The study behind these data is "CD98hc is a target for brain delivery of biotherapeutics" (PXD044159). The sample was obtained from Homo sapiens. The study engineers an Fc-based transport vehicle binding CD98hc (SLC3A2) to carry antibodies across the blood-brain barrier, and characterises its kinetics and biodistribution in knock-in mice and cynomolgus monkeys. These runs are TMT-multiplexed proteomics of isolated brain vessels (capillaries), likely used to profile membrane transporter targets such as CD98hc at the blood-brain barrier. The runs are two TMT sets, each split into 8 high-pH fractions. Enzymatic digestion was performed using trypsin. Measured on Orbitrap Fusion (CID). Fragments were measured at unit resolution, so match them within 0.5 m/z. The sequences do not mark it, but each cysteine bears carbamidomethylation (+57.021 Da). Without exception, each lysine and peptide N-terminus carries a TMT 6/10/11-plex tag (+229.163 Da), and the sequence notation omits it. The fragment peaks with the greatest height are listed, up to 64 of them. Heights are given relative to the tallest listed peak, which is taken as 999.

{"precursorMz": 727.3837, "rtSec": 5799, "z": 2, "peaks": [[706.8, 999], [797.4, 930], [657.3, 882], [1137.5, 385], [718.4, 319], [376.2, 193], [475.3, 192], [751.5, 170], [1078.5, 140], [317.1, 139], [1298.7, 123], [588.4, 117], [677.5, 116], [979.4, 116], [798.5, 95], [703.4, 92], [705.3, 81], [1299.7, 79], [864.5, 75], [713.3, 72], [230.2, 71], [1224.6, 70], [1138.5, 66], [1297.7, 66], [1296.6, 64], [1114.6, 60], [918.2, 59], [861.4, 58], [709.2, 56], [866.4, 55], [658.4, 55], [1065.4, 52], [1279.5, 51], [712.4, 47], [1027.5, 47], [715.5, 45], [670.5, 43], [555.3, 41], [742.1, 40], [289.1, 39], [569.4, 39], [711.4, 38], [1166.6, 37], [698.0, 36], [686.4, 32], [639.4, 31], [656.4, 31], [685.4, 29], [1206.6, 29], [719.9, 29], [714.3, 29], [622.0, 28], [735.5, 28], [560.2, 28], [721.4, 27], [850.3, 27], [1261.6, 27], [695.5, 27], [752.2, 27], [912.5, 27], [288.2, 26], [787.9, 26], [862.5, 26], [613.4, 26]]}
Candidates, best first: {"SPQDGFGFTLR": "almost certain, 99%"}
Modified residues: only the fixed ones; Monoisotopic mass: 1452.7564 Da; Precursor mass error: -2.5 ppm; Intensity explained: 46%; Backbone bonds with an ion: 7 of 10; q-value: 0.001; Protein: Rho GTPase-activating protein 23 (ARHGAP23, Q9P227); Species: Homo sapiens; Neutral mass: 1452.753 Da
Fragment annotation: 288.2 is y2, 289.1 is a1, 317.1 is b1, 569.4 is y10 2+, 639.4 is b4-H2O, 657.3 is b4, 658.4 is b4 M+1, 718.4 is parent-H2O 2+, 797.4 is y7, 798.5 is y7 M+1, 861.4 is b6, 862.5 is b6 M+1, 912.5 is y8, 1065.4 is b8, 1137.5 is y10, 1138.5 is y10 M+1, 1166.6 is b9, 1261.6 is b10-H2O, 1279.5 is b10